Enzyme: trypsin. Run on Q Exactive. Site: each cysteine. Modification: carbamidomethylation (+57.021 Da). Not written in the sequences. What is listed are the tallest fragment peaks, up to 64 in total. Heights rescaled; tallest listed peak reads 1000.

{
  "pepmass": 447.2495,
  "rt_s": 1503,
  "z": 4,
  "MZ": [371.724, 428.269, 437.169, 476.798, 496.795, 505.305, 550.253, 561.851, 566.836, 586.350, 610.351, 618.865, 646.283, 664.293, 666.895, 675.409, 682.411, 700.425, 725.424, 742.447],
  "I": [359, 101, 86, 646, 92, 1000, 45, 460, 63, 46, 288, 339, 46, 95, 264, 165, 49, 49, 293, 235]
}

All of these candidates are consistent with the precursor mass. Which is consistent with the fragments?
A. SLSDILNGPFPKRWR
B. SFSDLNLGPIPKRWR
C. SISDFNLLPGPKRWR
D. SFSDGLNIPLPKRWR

Chosen: B (SFSDLNLGPIPKRWR). Matched b and y ions per candidate: 2 for A, 11 for B, 7 for C and 6 for D.

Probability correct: 99%
Annotation: 371.724 is y5++ | 428.269 is y6++ | 437.169 is b4 | 476.798 is y7++ | 496.795 is y8-NH3++ | 505.305 is y8++ | 550.253 is b5 | 561.851 is y9++ | 610.351 is y10-NH3++ | 618.865 is y10++ | 646.283 is b6-H2O | 664.293 is b6 | 666.895 is y11-NH3++ | 675.409 is y11++ | 725.424 is y5-NH3 | 742.447 is y5